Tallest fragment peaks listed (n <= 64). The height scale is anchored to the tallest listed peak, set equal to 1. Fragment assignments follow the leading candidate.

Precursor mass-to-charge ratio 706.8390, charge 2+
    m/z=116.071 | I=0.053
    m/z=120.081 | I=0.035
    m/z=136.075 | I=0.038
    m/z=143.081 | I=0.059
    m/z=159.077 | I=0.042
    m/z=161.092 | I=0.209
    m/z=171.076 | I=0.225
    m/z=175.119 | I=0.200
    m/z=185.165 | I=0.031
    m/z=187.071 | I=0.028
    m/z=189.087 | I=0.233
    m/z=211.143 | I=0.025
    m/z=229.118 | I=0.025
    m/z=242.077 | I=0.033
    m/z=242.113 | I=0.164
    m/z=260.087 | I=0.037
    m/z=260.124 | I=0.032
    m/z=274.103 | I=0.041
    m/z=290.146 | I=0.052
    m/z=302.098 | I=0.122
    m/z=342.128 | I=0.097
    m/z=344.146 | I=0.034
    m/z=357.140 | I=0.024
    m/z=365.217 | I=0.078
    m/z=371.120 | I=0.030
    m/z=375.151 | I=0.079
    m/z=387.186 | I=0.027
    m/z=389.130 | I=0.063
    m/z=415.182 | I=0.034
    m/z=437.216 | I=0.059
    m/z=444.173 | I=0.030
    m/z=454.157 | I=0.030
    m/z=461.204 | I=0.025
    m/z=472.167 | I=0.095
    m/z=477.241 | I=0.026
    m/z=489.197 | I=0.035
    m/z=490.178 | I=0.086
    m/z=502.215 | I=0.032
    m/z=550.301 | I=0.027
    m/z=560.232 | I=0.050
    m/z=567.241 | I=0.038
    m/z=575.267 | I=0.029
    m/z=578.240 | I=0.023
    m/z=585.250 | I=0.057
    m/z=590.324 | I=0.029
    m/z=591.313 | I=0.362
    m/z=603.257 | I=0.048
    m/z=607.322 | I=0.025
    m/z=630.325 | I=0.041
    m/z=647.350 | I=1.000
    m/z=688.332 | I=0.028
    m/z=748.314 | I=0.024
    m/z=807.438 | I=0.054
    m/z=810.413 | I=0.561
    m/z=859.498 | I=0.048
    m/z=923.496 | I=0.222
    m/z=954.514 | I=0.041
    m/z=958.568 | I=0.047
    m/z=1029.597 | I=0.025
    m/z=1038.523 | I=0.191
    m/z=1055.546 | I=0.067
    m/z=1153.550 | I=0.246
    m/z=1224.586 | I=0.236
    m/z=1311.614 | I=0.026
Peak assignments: y(1) (175.119), y(2) (290.146), y(3) (437.216), y(4) (550.301), y(5) (647.350), y(6) (810.413), y(7) (923.496), y(8) (1038.523), y(9) (1153.550), y(10) (1224.586), y(11) (1311.614), b(2) (189.087), b(3) (260.124), b(4) (375.151), b(5) (490.178), b(6) (603.257), y(5)-NH3 (630.325), b(2)-H2O (171.076), b(3)-H2O (242.113), b(4)-H2O (357.140), b(5)-H2O (472.167), b(6)-H2O (585.250), b(7)-H2O (748.314), a(2) (161.092), a(6) (575.267), internal-SA (159.077), internal-AD (187.071), internal-PL (211.143), internal-DL (229.118), internal-SAD (274.103), internal-ADD (302.098), internal-DDL (344.146), internal-SADD (389.130), internal-ADDL (415.182), imm. F (120.081), imm. Y (136.075)
Likeliest peptide: TSADDLYPLFDR
Assignment confidence: very high
Competing matches: nothing close
Chemical formula: C63H93N15O22 | Calculated monoisotopic mass: 1411.6620 Da | Backbone bonds with an ion: 11 of 11 | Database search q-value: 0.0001 | Precursor neutral mass: 1411.663 Da | Stretches of unproven order: none

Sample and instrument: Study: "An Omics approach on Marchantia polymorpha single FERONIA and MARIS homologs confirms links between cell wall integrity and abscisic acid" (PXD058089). Derived from Marchantia polymorpha. Recorded for this sample: run type: fraction series; material: thallus with rhizoids; pooled conditions: Tak-1, Tak-2, Mpfer-1, Mpmri-1; extract: strong cation exchange fractionation; fraction: SCX fraction 6. For digestion, trypsin was used. The mass spectrometer used was Q Exactive Plus, with HCD as the fragmentation method.